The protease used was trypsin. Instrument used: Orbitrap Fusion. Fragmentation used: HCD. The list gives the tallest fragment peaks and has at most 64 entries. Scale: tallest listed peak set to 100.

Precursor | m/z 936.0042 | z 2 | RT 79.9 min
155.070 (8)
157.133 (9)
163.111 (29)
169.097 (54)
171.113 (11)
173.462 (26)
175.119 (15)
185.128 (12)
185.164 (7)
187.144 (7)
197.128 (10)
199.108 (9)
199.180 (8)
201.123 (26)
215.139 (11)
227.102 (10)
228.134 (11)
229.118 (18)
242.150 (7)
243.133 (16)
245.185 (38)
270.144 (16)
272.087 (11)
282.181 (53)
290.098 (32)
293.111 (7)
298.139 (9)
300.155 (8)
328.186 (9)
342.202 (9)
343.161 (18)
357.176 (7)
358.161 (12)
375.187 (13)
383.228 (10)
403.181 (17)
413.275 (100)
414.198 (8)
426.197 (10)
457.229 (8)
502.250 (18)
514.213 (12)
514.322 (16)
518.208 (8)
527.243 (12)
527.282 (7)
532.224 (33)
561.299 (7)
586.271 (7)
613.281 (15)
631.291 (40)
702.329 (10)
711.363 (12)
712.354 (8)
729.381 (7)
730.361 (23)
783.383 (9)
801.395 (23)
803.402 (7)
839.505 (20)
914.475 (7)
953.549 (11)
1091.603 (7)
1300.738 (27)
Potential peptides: {"SSDIEVVAINDLTTPALL": "99%"}
Elemental formula: C82H139N19O30
Calculated monoisotopic mass: 1869.9935 Da
Precursor mass error: +0.2 ppm
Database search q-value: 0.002
Cleavage: one end was not made by the enzyme
Fragment matches: 245.185 y2 | 270.144 internal TPA | 272.087 b3-H2O | 282.181 internal PAL | 290.098 b3 | 300.155 internal TTP | 328.186 internal EVV | 342.202 internal IEV | 343.161 internal IND | 358.161 internal DIE | 375.187 a4 | 383.228 internal TPAL | 403.181 b4 | 413.275 y4 | 414.198 internal AIND | 457.229 internal DIEV | 514.213 b5-H2O | 514.322 y5 | 532.224 b5 | 613.281 b6-H2O | 631.291 b6 | 712.354 b7-H2O | 730.361 b7 | 783.383 b8-H2O | 801.395 b8 | 914.475 b9